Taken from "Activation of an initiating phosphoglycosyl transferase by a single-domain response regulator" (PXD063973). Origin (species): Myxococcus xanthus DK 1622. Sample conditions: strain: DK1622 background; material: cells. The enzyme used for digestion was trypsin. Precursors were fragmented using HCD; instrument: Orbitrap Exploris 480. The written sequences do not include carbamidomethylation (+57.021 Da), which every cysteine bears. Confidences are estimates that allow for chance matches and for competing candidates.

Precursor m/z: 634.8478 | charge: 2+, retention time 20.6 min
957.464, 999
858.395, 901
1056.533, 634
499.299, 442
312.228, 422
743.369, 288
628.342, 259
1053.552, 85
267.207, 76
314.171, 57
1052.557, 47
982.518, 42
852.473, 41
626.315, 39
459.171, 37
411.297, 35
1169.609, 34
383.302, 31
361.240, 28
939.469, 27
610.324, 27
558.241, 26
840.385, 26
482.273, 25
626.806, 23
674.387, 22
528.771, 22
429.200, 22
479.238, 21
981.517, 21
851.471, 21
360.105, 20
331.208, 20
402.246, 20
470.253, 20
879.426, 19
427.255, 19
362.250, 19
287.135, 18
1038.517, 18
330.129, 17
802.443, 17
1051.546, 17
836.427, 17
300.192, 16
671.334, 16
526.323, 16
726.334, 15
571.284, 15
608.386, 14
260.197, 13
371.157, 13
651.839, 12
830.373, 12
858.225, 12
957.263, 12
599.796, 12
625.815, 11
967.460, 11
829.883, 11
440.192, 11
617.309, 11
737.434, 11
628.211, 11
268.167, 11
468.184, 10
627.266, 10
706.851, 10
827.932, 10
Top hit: VLVVDDEPAVGR (firm, 99%)
Mods: none
Elemental formula: C55H93N15O19
Calculated monoisotopic mass: 1267.6772 Da
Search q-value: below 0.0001
Protein: histidine kinase (MXAN_0195, Q1DFU6)
Protein positions: 844-855
Measured neutral mass: 1267.681 Da
Fragment ions: 331.208 (y3), 402.246 (y4), 499.299 (y5), 628.342 (y6), 743.369 (y7), 858.395 (y8), 957.464 (y9), 479.238 (y9^2), 1056.533 (y10), 528.771 (y10^2), 1169.609 (y11), 312.228 (b3), 411.297 (b4), 526.323 (b5), 482.273 (y5-NH3), 840.385 (y8-H2O), 1038.517 (y10-H2O), 383.302 (a4), 268.167 (internal PAV), 314.171 (internal VVD), 330.129 (internal VDD), 360.105 (internal DDE), 427.255 (internal LVVD), 429.200 (internal VVDD), 459.171 (internal VDDE)